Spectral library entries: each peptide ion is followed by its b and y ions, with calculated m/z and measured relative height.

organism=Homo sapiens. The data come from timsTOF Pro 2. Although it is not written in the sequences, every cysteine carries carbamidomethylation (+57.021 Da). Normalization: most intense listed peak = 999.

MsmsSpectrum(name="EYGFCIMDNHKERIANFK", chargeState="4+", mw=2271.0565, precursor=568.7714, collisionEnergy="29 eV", ms2=[(479.261, 839, "y4"), (571.825, 999, "y9^2"), (628.847, 460, "y10^2"), (686.360, 693, "y11^2"), (751.880, 576, "y12^2"), (808.422, 897, "y13^2"), (888.438, 576, "y14^2"), (1005.584, 175, "y8")])

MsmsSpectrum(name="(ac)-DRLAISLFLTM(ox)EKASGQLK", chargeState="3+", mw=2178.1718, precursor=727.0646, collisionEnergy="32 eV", ms2=[(314.146, 461, "b2"), (498.267, 435, "b4"), (611.329, 430, "y11^2"), (611.351, 456, "b5"), (784.921, 999, "y14^2"), (824.442, 761, "b14^2"), (841.463, 543, "y15^2"), (933.524, 502, "y17^2"), (1011.574, 171, "y18^2"), (1172.667, 352, "b10")])

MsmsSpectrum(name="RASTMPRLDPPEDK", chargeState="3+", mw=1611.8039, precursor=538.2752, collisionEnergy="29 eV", ms2=[(262.140, 345, "y2"), (315.178, 197, "b3"), (416.225, 448, "b4"), (457.255, 487, "b8^2"), (485.254, 216, "y8^2"), (488.235, 245, "y4"), (514.769, 999, "b9^2"), (547.266, 422, "b5"), (563.295, 306, "b10^2"), (585.288, 586, "y5"), (676.343, 377, "b12^2"), (728.859, 338, "y13^2"), (733.856, 387, "b13^2"), (813.399, 245, "y7"), (969.500, 229, "y8"), (1028.531, 142, "b9"), (1066.553, 161, "y9")])

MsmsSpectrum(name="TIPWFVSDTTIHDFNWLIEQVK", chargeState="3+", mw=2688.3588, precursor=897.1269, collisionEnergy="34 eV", ms2=[(215.139, 617, "b2"), (498.271, 702, "b4"), (616.366, 328, "y5"), (645.340, 484, "b5"), (646.338, 195, "y10^2"), (729.451, 702, "y6"), (744.408, 570, "b6"), (771.409, 882, "y12^2"), (831.440, 546, "b7"), (915.530, 437, "y7"), (973.486, 726, "y16^2"), (1023.021, 539, "y17^2"), (1029.573, 679, "y8"), (1047.515, 460, "b9"), (1096.555, 905, "y18^2"), (1189.594, 406, "y19^2"), (1238.121, 999, "y20^2"), (1291.668, 546, "y10")])

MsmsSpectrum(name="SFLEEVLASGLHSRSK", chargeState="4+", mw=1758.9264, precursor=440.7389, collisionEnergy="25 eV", ms2=[(392.725, 623, "y7^2"), (436.241, 834, "y8^2"), (471.759, 999, "y9^2"), (477.278, 465, "y4"), (528.301, 547, "y10^2"), (577.836, 439, "y11^2"), (606.277, 165, "b5"), (614.337, 579, "y5"), (642.357, 598, "y12^2"), (706.878, 395, "y13^2"), (942.512, 280, "y9"), (1055.596, 197, "y10")])

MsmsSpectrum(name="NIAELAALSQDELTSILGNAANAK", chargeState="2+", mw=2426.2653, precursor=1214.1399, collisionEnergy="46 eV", ms2=[(299.171, 999, "b3"), (332.193, 266, "y3"), (403.230, 605, "y4"), (474.267, 843, "y5"), (541.298, 449, "b5"), (588.310, 980, "y6"), (612.335, 733, "b6"), (645.331, 852, "y7"), (683.372, 733, "b7"), (758.416, 697, "y8"), (796.456, 733, "b8"), (871.500, 568, "y9"), (883.488, 669, "b9"), (958.532, 660, "y10"), (1059.579, 513, "y11"), (1126.574, 495, "b11"), (1172.663, 202, "y12"), (1255.616, 550, "b12"), (1301.706, 467, "y13"), (1368.701, 660, "b13"), (1416.733, 697, "y14"), (1544.792, 541, "y15"), (1631.823, 82, "y16"), (1669.864, 541, "b16")])

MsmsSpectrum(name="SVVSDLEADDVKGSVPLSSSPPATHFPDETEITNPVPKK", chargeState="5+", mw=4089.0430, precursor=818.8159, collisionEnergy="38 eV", ms2=[(275.208, 672, "y2"), (284.694, 857, "y5^2"), (372.261, 987, "y3"), (373.208, 999, "b4"), (471.329, 752, "y4"), (488.235, 647, "b5"), (568.382, 943, "y5"), (601.319, 666, "b6"), (658.322, 993, "b13^2"), (682.425, 561, "y6"), (701.838, 148, "b14^2"), (734.388, 654, "y13^2"), (751.373, 524, "b15^2"), (783.472, 389, "y7"), (799.899, 555, "b16^2"), (807.922, 679, "y14^2"), (896.556, 389, "y8"), (1011.021, 814, "y18^2"), (1025.599, 265, "y9"), (1031.453, 592, "b10"), (1059.547, 826, "y19^2"), (1103.063, 561, "y20^2"), (1119.560, 604, "b23^2"), (1126.647, 265, "y10"), (1130.521, 783, "b11"), (1146.579, 284, "y21^2"), (1190.095, 389, "y22^2"), (1315.638, 117, "b13"), (1416.724, 475, "y27^2"), (1467.769, 296, "y13"), (1598.791, 475, "b16")])